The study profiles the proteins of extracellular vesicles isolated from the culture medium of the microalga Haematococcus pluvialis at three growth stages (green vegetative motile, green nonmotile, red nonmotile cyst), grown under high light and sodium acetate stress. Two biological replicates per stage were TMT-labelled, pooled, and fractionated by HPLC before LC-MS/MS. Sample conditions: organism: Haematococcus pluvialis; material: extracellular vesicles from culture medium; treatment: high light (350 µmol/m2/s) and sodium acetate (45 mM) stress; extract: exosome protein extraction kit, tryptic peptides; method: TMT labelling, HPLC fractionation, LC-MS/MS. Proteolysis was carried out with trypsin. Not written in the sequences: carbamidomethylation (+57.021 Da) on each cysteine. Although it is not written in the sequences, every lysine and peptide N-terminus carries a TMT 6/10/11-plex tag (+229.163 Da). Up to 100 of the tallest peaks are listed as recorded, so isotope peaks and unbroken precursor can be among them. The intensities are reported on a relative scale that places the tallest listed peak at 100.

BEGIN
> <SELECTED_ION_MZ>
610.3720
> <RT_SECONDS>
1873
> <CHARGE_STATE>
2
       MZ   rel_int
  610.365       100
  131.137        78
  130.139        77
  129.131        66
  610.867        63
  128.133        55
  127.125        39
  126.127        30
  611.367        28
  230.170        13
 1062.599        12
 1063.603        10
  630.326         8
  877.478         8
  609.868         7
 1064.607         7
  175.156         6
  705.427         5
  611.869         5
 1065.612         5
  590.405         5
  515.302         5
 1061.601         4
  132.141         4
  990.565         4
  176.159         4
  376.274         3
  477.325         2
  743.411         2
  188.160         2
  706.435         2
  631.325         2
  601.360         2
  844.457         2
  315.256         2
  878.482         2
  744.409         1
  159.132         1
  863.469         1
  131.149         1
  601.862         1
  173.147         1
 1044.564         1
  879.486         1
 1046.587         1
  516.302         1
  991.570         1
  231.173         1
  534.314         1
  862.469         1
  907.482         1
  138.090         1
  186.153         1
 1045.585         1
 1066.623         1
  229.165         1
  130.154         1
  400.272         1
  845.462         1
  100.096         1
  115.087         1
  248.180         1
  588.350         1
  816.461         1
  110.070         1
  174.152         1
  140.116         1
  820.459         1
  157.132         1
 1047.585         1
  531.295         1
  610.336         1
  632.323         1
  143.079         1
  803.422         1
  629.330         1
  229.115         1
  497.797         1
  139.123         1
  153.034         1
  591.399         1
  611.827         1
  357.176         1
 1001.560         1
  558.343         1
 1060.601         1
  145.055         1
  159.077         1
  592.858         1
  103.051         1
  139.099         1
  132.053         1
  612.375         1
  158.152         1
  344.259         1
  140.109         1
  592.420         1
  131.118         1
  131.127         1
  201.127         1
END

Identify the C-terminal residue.
K, that is, lysine.

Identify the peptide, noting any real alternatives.
IGDDLTK
Probability: 90%

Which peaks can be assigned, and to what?
mz,ion
126.127,tag reporter
127.125,tag reporter
128.133,tag reporter
129.131,tag reporter
130.139,tag reporter
131.137,tag reporter
131.149,tag reporter
132.141,tag reporter M+1
230.170,cleaved tag
231.173,cleaved tag M+1
315.256,a1
376.274,y1
400.272,b2
477.325,y2
515.302,b3
516.302,b3 M+1
590.405,y3
601.360,p-H2O^2+
601.862,p-H2O^2+ M+1
610.365,p^2+
610.867,p^2+ M+1
611.367,p^2+ M+2
611.869,p^2+ M+3
630.326,b4
631.325,b4 M+1
632.323,b4 M+2
705.427,y4
706.435,y4 M+1
743.411,b5
744.409,b5 M+1
816.461,a6
820.459,y5
844.457,b6
845.462,b6 M+1
877.478,y6
878.482,y6 M+1
879.486,y6 M+2

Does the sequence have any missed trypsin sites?
It has none.

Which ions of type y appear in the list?
y1, y2, y3, y4, y5 and y6.